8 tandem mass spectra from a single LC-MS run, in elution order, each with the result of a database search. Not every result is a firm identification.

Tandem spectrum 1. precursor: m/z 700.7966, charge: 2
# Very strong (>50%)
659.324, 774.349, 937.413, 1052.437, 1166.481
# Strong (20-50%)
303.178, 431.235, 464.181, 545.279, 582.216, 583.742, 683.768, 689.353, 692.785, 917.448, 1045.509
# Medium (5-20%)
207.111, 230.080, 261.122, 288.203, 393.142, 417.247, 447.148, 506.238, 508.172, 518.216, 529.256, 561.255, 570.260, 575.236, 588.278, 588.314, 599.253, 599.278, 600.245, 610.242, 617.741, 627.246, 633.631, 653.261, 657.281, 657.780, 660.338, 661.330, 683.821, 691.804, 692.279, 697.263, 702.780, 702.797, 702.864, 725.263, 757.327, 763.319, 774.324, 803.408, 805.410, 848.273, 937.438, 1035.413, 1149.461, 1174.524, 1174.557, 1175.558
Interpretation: SFNDYDNNQQR
How sure: very high
Other possibilities: -
Neutral mass: 1399.579 Da | Order not shown by the fragments: Q10-R11
Marked peaks: 207.111 is a2+, 303.178 is y2+, 393.142 is int. NDY, 431.235 is y3+, 447.148 is b4-NH3+, 464.181 is b4+, 518.216 is y8-NH3++, 545.279 is y4+, 575.236 is y9-NH3++, 583.742 is y9++, 627.246 is b5+, 657.281 is y10++, 657.780 is y10++ 13C, 659.324 is y5+, 692.279 is p-NH3++, 757.327 is y6-NH3+, 774.349 is y6+, 937.413 is y7+, 1035.413 is y8-NH3+, 1052.437 is y8+, 1149.461 is y9-NH3+, 1166.481 is y9+

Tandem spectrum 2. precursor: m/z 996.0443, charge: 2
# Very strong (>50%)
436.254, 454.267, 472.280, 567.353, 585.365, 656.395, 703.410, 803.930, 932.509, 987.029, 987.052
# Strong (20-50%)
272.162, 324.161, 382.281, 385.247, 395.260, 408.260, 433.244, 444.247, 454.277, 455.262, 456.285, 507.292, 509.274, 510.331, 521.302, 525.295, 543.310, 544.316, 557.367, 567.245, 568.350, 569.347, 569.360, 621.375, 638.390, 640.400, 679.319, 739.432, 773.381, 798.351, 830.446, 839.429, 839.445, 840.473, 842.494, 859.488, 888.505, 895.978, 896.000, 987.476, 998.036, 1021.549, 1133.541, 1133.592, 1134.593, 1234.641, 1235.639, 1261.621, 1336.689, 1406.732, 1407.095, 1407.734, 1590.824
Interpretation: TVIASLATTNSGATNNISKK
How sure: very high
Other possibilities: -
Neutral mass: 1990.074 Da | Order not shown by the fragments: T1-V2, N10-S11, G12-T14, N15-K20
Marked peaks: 272.162 is int. IAS, 385.247 is b4+, 454.267 is b5-H2O+, 472.280 is b5+, 557.367 is a6+, 567.353 is b6-H2O+, 585.365 is b6+, 638.390 is b7-H2O+, 656.395 is b7+, 703.410 is y6+, 739.432 is b8-H2O+, 803.930 is y16++, 830.446 is y17-H2O++, 839.445 is y17++, 840.473 is b9-H2O+, 895.978 is y18++, 932.509 is y9+, 987.029 is p-H2O++, 1133.592 is y11+, 1134.593 is y11+ 13C, 1234.641 is y12+, 1235.639 is y12+ 13C, 1406.732 is y14+, 1407.734 is y14+ 13C

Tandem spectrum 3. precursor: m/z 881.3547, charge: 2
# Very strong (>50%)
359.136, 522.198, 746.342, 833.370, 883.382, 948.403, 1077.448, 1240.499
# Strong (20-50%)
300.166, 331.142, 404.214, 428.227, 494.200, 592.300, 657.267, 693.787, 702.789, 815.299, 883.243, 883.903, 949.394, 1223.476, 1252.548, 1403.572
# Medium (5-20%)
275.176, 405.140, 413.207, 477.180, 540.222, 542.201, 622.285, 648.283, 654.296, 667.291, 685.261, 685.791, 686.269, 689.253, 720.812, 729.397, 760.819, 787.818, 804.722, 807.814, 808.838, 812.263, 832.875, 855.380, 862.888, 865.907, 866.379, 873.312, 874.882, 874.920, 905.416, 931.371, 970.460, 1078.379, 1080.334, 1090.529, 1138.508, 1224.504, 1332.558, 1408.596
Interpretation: DGWYYEDSNNNEQK
How sure: very high
Other possibilities: -
Neutral mass: 1760.695 Da | Order not shown by the fragments: D1-W3, Q13-K14
Marked peaks: 275.176 is y2+, 331.142 is a3+, 359.136 is b3+, 404.214 is y3+, 494.200 is a4+, 522.198 is b4+, 657.267 is a5+, 685.261 is b5+, 746.342 is y6+, 833.370 is y7+, 931.371 is y8-NH3+, 948.403 is y8+, 1077.448 is y9+, 1223.476 is y10-NH3+, 1240.499 is y10+, 1403.572 is y11+

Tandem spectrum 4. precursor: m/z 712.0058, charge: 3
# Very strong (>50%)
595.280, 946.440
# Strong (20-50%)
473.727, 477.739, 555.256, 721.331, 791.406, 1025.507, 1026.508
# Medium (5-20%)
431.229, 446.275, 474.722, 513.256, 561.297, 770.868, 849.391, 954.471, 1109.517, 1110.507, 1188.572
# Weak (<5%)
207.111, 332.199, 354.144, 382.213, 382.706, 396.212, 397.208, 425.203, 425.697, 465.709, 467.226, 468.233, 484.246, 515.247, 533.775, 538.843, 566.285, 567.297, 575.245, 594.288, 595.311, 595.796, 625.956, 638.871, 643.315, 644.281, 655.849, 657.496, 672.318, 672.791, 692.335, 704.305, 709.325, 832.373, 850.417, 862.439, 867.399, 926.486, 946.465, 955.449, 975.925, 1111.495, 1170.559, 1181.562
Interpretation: THDLQPVYAYPQC[+57.0215]DASIR
How sure: very high
Other possibilities: -
Neutral mass: 2132.996 Da | Order not shown by the fragments: T1-D3, A15-R18
Marked peaks: 354.144 is b3+, 396.212 is b7++, 425.203 is y7++, 431.229 is int. PVYA, 446.275 is y4+, 467.226 is b4+, 473.727 is y8++, 477.739 is b8++, 513.256 is b9++, 555.256 is y9++, 561.297 is y5+, 595.280 is b5+, 643.315 is b11++, 672.318 is y11++, 692.335 is b6+, 704.305 is y6-NH3+, 721.331 is y6+, 791.406 is b7+, 832.373 is y7-NH3+, 849.391 is y7+, 946.440 is y8+, 954.471 is b8+, 1025.507 is b9+, 1026.508 is b9+ 13C, 1109.517 is y9+, 1170.559 is b10-H2O+, 1188.572 is b10+

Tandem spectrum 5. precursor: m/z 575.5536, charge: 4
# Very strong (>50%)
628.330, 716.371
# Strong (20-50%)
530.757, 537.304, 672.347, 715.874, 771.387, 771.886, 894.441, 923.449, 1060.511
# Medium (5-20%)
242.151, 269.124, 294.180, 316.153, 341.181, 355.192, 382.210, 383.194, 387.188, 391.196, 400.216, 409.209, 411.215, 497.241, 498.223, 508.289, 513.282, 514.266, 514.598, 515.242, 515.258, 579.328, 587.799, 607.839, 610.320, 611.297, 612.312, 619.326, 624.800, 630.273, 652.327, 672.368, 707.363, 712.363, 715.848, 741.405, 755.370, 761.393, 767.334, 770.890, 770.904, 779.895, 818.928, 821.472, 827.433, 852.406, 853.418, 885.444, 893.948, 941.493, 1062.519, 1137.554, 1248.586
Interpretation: LQASLDLQSGILHAAEDKDFK
How sure: very high
Other possibilities: -
Neutral mass: 2298.185 Da | Order not shown by the fragments: L1-Q2, A3-S4, G10-L12, F20-K21
Marked peaks: 242.151 is b2+, 294.180 is y2+, 382.210 is b4-H2O+, 383.194 is b4-NH3+, 387.188 is int. ASLD, 391.196 is y6++, 400.216 is b4+, 409.209 is y3+, 530.757 is y9++, 537.304 is y4+, 610.320 is b6-H2O+, 611.297 is b6-NH3+, 628.330 is b6+, 652.327 is y5+, 672.347 is y12++, 707.363 is y13-NH3++, 715.874 is y13++, 741.405 is b7+, 770.890 is y14-H2O++, 771.387 is y14-NH3++, 771.886 is y14-NH3++ 13C, 779.895 is y14++, 827.433 is y15-H2O++, 852.406 is y7+, 885.444 is y16-NH3++, 893.948 is y16++, 923.449 is y8+, 941.493 is y17-H2O++, 1060.511 is y9+

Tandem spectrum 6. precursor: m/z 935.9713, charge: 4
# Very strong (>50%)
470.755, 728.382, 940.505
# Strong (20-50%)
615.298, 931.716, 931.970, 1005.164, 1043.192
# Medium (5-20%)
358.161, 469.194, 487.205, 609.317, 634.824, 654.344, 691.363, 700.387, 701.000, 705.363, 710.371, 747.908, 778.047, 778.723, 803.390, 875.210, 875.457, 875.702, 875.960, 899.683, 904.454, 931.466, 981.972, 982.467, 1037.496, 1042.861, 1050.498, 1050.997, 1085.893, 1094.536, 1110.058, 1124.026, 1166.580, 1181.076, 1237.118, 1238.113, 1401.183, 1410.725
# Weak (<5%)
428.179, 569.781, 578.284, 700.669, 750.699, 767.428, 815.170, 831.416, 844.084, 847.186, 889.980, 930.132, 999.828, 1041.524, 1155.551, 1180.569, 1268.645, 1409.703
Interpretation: EDIEKIPENSIILFHAC[+57.0215]AHNPTGVDPRPEQWK
How sure: high
Other possibilities: -
Neutral mass: 3739.856 Da | Order not shown by the fragments: E1-I3, P7-S10, A16-N20, P21-T22, G23-D25, P26-K32
Marked peaks: 358.161 is b3+, 428.179 is int. PENS, 469.194 is b4-H2O+, 470.755 is y7++, 487.205 is b4+, 578.284 is b10++, 615.298 is b5+, 634.824 is b11++, 654.344 is int. PENSII, 691.363 is b12++, 700.387 is a6+, 700.669 is y18+++, 701.000 is y18+++ 13C, 705.363 is y12++, 710.371 is b6-H2O+, 728.382 is b6+, 747.908 is b13++, 778.047 is b20+++, 844.084 is b22+++, 889.980 is b15++, 931.466 is p-H2O++++, 931.716 is p-NH3++++, 931.970 is p-NH3++++ 13C, 940.505 is y7+, 981.972 is y17++, 982.467 is y17++ 13C, 1005.164 is y26+++, 1042.861 is y27+++, 1043.192 is y27+++ 13C, 1050.498 is y18++, 1050.997 is y18++ 13C, 1124.026 is y19++, 1155.551 is b10+, 1166.580 is b20++, 1180.569 is y20++, 1181.076 is y20++ 13C, 1237.118 is y21++, 1268.645 is b11+, 1401.183 is b25++, 1409.703 is y12+

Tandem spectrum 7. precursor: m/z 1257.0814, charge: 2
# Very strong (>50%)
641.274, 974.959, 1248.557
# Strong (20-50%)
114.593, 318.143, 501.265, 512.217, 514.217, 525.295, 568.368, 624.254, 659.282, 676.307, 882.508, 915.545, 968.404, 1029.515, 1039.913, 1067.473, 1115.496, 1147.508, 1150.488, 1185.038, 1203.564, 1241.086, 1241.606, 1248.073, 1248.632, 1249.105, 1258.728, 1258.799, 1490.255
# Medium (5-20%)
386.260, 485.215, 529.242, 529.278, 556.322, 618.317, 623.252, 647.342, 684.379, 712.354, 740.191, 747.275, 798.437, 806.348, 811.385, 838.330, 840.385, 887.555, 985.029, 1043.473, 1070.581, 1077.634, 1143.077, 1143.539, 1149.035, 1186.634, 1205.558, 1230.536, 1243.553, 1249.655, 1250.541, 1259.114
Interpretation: QANNTFYEFC[+57.0215]AC[+57.0215]YLDLDKLK
How sure: moderate
Other possibilities: -
Neutral mass: 2512.148 Da
Marked peaks: 512.217 is b5-NH3+, 529.242 is b5+, 659.282 is b6-NH3+, 676.307 is b6+, 968.404 is b8+, 1043.473 is y16++, 1115.496 is b9+, 1149.035 is y18-NH3++, 1248.073 is p-H2O++, 1248.557 is p-NH3++

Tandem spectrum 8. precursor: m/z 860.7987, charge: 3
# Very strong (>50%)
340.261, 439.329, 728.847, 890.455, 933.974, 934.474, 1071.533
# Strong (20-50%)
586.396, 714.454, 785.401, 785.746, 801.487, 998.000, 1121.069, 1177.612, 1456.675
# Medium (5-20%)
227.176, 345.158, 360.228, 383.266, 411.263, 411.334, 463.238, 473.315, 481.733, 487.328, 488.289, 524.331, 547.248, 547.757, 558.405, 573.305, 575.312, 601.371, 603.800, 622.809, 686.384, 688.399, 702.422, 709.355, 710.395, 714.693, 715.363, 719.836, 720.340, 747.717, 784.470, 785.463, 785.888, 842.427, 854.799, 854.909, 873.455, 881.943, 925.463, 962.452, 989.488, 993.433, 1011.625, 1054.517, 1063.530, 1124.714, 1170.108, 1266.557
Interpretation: IIIVFQSPLLPDNQEYGEHLVR
How sure: very high
Other possibilities: -
Neutral mass: 2579.374 Da | Order not shown by the fragments: P8-L9, P11-D12, N13-E15, G17-E18, H19-R22
Marked peaks: 227.176 is b2+, 340.261 is b3+, 360.228 is int. IVF, 411.263 is int. SPLL, 411.334 is a4+, 439.329 is b4+, 473.315 is int. IIVF, 488.289 is int. IVFQ, 524.331 is y4+, 558.405 is a5+, 586.396 is b5+, 622.809 is y10++, 710.395 is y6+, 714.454 is b6+, 719.836 is y12-H2O++, 720.340 is y12-NH3++, 728.847 is y12++, 747.717 is y19+++, 784.470 is b7-NH3+, 801.487 is b7+, 854.799 is p-H2O+++, 873.455 is y7+, 881.943 is y15-NH3++, 890.455 is y15++, 925.463 is y16-NH3++, 933.974 is y16++, 934.474 is y16++ 13C, 989.488 is y17-NH3++, 998.000 is y17++, 1011.625 is b9+, 1071.533 is y18++, 1121.069 is y19++, 1124.714 is b10+, 1177.612 is y20++, 1456.675 is y12+

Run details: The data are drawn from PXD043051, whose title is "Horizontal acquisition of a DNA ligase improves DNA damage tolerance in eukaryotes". Taxon: Adineta vaga. Recorded for this sample: material: whole animal soluble protein extract. Peptides were generated by digestion with trypsin. Instrument for these spectra: timsTOF Pro.